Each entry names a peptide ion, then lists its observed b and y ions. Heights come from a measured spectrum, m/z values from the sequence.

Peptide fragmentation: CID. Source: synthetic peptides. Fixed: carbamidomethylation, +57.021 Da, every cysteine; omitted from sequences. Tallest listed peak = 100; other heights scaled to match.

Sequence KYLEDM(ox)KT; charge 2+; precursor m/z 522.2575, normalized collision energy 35
248.160	9	y2
292.166	13	b2
376.678	16	y6^2
395.196	87	y3
405.250	16	b3
458.210	3	y7^2
462.728	26	b7^2
510.223	47	y4
534.292	15	b4
639.265	13	y5
649.319	100	b5
752.349	41	y6
796.355	50	b6
915.413	82	y7
924.450	31	b7

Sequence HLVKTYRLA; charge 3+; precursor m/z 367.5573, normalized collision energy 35
175.613	4	b3^2
203.139	2	y2
239.660	5	b4^2
251.150	54	b2
261.655	7	y4^2
290.184	17	b5^2
312.179	29	y5^2
350.219	36	b3
359.240	38	y3
376.227	8	y6^2
425.761	18	y7^2
449.767	62	b7^2
478.314	62	b4
482.303	23	y8^2
506.309	4	b8^2
522.303	100	y4
579.361	1	b5
623.351	29	y5
751.446	2	y6

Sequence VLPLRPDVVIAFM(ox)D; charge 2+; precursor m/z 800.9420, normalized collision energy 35
281.080	12	y2
428.149	16	y3
499.186	19	y4
551.853	1	b10^2
579.398	13	b5
587.371	5	b11^2
612.270	21	y5
660.906	14	b12^2
694.866	100	y12^2
711.338	10	y6
734.423	18	b13^2
751.408	3	y13^2
791.477	7	b7
890.546	16	b8
989.614	30	b9
1022.486	13	y9
1102.698	58	b10
1173.735	27	b11
1178.587	3	y10
1320.804	20	b12
1388.724	6	y12

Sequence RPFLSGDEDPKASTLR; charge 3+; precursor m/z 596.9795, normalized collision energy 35
338.211	4	y6^2
386.737	100	y7^2
444.251	2	y8^2
476.283	6	y4
508.772	8	y9^2
509.235	9	b9^2
514.314	2	b4
547.320	31	y5
657.328	1	b12^2
675.415	6	y6
768.389	1	y14^2
772.468	3	y7
773.394	14	b7
816.915	8	y15^2
902.437	2	b8
1017.464	43	b9

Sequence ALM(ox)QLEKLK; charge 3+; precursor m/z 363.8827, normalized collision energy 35
185.128	7	b2
379.742	2	y6^2
388.292	1	y3
453.260	100	y7^2
509.802	20	y8^2
517.334	1	y4

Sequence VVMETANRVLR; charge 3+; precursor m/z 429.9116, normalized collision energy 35
175.119	16	y1
199.144	13	b2
288.203	1	y2
329.211	2	y5^2
364.730	3	y6^2
387.271	3	y3
415.254	10	y7^2
451.232	5	b8^2
479.775	12	y8^2
543.373	1	y4
545.295	100	y9^2
594.830	7	y10^2
745.355	3	b7

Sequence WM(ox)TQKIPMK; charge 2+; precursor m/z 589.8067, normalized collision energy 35
244.649	3	y4^2
278.153	6	y2
334.122	14	b2
375.206	100	y3
423.249	6	y7^2
435.170	6	b3
451.234	3	b7^2
488.290	22	y4
496.767	11	y8^2
516.754	8	b8^2
563.228	14	b4
616.385	8	y5
691.323	17	b5
744.444	8	y6
804.407	81	b6
845.491	67	y7
901.460	3	b7
1032.500	19	b8

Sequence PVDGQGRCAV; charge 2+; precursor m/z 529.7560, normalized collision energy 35
197.128	18	b2
312.155	23	b3
349.154	3	y3
355.683	2	b7^2
369.177	4	b4
435.698	10	b8^2
471.217	51	b9^2
481.230	4	y9^2
497.235	10	b5
505.255	4	y4
562.277	31	y5
690.335	7	y6
710.358	7	b7
747.357	35	y7
862.384	100	y8
870.389	1	b8
941.426	2	b9
961.452	9	y9